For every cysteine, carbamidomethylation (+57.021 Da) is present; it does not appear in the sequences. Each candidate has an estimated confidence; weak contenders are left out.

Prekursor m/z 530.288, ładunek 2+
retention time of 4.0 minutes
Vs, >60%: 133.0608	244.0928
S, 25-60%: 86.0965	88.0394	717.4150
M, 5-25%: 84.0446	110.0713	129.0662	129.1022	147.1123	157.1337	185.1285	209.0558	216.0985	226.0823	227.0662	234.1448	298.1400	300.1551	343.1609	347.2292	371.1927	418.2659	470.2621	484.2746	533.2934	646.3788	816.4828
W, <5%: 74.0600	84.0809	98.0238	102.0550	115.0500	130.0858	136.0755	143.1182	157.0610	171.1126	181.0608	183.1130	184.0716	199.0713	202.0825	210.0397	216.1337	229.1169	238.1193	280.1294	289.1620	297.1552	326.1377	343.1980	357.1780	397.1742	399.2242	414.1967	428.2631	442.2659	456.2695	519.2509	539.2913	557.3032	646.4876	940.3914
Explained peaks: y1 = 147.11 | y2 = 234.14 | y3 = 347.23 | y4 = 418.27 | y5 = 533.29 | y6 = 646.38 | y7 = 717.42 | y8 = 816.48 | b2 = 244.09 | b3 = 343.16 | b4 = 414.20 | y1-H2O = 129.10 | y1-NH3 = 130.09 | y2-H2O = 216.13 | b2-H2O = 226.08 | b2-NH3 = 227.07 | b3-NH3 = 326.14 | b4-NH3 = 397.17 | a1 = 88.04 | a2 = 216.10 | internal-VA-CO = 143.12 | internal-AL-CO = 157.13 | internal-VA = 171.11 | internal-AL = 185.13 | internal-LD = 229.12 | internal-ALD = 300.16 | internal-ALDA = 371.19 | internal-VALD = 399.22 | Imm-Q-NH3 = 84.04 | Imm-K-NH3 = 84.08 | Imm-L/I = 86.10
Hits:
1. DQVALDALSK | 99%
Monoisotopic mass: 1058.5608 Da | Intensity explained: 72% | Backbone bonds with an ion: 8 of 9 | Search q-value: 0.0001 | Measured neutral mass: 1058.561 Da | Residues the ladder does not order: D1-Q2

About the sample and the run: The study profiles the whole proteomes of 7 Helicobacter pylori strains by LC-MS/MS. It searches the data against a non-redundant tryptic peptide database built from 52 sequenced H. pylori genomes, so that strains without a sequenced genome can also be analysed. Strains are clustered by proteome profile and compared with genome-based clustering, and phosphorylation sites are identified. Sample conditions: organism: Helicobacter pylori. Proteins were proteolysed with trypsin.